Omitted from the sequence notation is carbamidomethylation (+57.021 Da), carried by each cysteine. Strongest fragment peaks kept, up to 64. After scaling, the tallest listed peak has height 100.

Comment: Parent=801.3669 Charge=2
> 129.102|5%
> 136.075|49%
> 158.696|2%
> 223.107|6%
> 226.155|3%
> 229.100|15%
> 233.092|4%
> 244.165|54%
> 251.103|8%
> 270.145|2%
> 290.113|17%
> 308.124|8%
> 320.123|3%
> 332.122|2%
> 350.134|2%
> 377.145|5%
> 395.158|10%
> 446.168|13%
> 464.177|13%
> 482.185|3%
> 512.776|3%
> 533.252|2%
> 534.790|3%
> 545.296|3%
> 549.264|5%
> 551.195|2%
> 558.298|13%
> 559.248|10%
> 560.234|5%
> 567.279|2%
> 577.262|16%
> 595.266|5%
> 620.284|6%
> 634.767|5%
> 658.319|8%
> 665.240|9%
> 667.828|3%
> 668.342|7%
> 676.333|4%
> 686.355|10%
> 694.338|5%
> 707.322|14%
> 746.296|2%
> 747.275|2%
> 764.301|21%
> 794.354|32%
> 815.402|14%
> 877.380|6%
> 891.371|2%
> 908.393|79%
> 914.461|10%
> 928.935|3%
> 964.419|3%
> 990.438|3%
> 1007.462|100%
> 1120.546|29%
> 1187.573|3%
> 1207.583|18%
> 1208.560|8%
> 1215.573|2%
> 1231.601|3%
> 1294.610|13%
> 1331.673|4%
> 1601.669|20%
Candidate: GSYSSIVNSSSSSDPK
Reliability: confident, 99%
Mods: none
Molecular formula: C65H104N18O29
Mass error: -1.5 ppm
Matched intensity: 70%
Backbone bonds with an ion: 10 of 15
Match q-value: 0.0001
Protein match: Transmembrane protein 131 (TMEM131, Q92545)
Location: 1618-1633
Protein's organism: Homo sapiens
Precursor neutral mass: 1600.719 Da
Fragment assignments:
mz,ion
244.165,y2
533.252,y5
620.284,y6
707.322,y7
794.354,y8
908.393,y9
1007.462,y10
1120.546,y11
1207.583,y12
1294.610,y13
308.124,b3
395.158,b4
482.185,b5
595.266,b6
694.338,b7
129.102,y1-H2O
226.155,y2-H2O
891.371,y9-NH3
990.438,y10-NH3
290.113,b3-H2O
377.145,b4-H2O
464.177,b5-H2O
577.262,b6-H2O
676.333,b7-H2O
964.419,b10-H2O
567.279,a6
223.107,internal SY-CO
233.092,internal SY-H2O
251.103,internal SY
136.075,Y immonium

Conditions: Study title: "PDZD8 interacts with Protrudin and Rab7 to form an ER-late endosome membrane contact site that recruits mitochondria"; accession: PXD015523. The analysed material came from Homo sapiens. Recorded for this sample: strain: HCT116; material: cells; treatment: DSP crosslinking; extract: immunoprecipitation, on-bead tryptic digest. The protease here was trypsin. What were the spectra measured on? Q Exactive Plus. Fragments with a clear isotope pattern were recalculated as singly charged ions.